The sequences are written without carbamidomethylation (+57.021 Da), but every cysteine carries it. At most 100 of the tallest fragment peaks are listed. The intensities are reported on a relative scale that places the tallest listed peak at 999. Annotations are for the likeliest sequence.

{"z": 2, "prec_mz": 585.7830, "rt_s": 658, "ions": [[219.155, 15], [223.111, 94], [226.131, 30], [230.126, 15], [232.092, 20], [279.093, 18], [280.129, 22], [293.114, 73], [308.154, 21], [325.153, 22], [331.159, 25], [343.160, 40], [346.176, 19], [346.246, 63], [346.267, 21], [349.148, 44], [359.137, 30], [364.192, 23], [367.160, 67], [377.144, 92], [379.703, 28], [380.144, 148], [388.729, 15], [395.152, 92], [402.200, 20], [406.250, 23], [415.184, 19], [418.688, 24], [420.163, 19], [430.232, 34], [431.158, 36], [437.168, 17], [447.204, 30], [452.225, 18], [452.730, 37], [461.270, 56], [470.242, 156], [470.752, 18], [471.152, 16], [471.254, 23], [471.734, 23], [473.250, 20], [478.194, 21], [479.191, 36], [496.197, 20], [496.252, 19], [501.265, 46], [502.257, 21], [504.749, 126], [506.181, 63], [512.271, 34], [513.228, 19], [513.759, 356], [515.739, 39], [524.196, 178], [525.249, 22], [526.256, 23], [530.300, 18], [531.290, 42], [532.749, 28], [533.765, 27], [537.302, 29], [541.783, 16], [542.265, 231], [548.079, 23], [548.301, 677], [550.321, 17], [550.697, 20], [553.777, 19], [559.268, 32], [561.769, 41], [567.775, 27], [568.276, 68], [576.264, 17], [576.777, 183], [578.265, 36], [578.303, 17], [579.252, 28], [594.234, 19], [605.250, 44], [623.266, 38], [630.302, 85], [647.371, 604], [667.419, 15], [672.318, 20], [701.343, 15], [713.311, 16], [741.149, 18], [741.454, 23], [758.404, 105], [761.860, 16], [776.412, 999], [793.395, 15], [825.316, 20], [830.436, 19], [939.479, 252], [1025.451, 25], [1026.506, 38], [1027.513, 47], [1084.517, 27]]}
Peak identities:
346.246	y3 +KAK
461.270	y4 +D
548.301	y5 +S
647.371	y6 +V
776.412	y7 +E
939.479	y8 +Y
470.242	y8²⁺
1026.506	y9 +S
513.759	y9²⁺
542.265	y10²⁺ +G
232.092	b3 +SGS
395.152	b4 +Y
524.196	b5 +E
623.266	b6 +V
825.316	b8 +SD
530.300	y5-H2O
758.404	y7-H2O
379.703	y7-H2O²⁺
504.749	y9-H2O²⁺
377.144	b4-H2O
506.181	b5-H2O
605.250	b6-H2O
367.160	a4
576.777	parent-H2O²⁺
293.114	int. YE
331.159	int. SDK
380.144	int. SYE
437.168	int. GSYE
1027.513	y9 iso1
Candidate sequences: {"SGSYEVSDKAK": "99%"}
PTMs: none; Formula: C49H79N13O20; Theoretical neutral mass: 1169.5564 Da; Matched intensity: 72%; Source protein: Chemotaxis protein MotB (motB, A0A1G5FXW6); Residues: 153-163; Neutral mass: 1169.551 Da

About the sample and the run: The material is from Flavobacterium sp. F52. Conditions of this sample: material: whole cells; medium: minimal A medium with glucose. The peptides result from digestion with trypsin. Acquired on Orbitrap Fusion.